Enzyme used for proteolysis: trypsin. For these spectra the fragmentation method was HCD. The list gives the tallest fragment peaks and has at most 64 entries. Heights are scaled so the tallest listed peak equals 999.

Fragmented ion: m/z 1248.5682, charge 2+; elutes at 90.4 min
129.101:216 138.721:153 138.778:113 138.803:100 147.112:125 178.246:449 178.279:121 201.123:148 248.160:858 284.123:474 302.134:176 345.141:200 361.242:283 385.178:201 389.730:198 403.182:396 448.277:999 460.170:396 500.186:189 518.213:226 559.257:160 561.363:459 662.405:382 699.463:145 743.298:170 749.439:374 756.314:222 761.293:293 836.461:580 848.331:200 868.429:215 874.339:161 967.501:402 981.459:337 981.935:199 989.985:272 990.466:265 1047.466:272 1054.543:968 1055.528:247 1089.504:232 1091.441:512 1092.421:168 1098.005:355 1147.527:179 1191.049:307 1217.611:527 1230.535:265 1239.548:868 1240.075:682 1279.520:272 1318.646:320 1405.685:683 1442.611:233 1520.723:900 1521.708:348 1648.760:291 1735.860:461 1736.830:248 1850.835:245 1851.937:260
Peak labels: y1 (147.112) | y2 (248.160) | y3 (361.242) | y4 (448.277) | y5 (561.363) | y6 (662.405) | y7 (749.439) | y8 (836.461) | y9 (967.501) | y10 (1054.543) | y11 (1217.611) | y12 (1318.646) | y13 (1405.685) | y14 (1520.723) | y16 (1735.860) | y16(2+) (868.429) | y17 (1850.835) | y18(2+) (989.985) | y19(2+) (1047.466) | y20(2+) (1098.005) | y21(2+) (1147.527) | y22(2+) (1191.049) | b3 (302.134) | b4 (403.182) | b5 (518.213) | b7 (761.293) | b8 (848.331) | b10 (1091.441) | b12 (1279.520) | b13 (1442.611) | b16(2+) (874.339) | y1-H2O (129.101) | y18-NH3(2+) (981.459) | y20-NH3(2+) (1089.504) | b3-H2O (284.123) | b4-H2O (385.178) | b7-H2O (743.298) | b14-H2O(2+) (756.314) | precursor-H2O(2+) (1239.548) | precursor-NH3(2+) (1240.075) | VT internal (201.123) | TDQ internal (345.141) | TDQD internal (460.170)
Candidate sequences:
  DSVTDQDSKDSTYSMSSTLSLTK, very high, 99%
Modifications: none | Theoretical neutral mass: 2495.1221 Da | Precursor error: -0.1 ppm | Explained intensity: 81% | Backbone bonds with an ion: 22 of 22 | Neutral mass: 2495.122 Da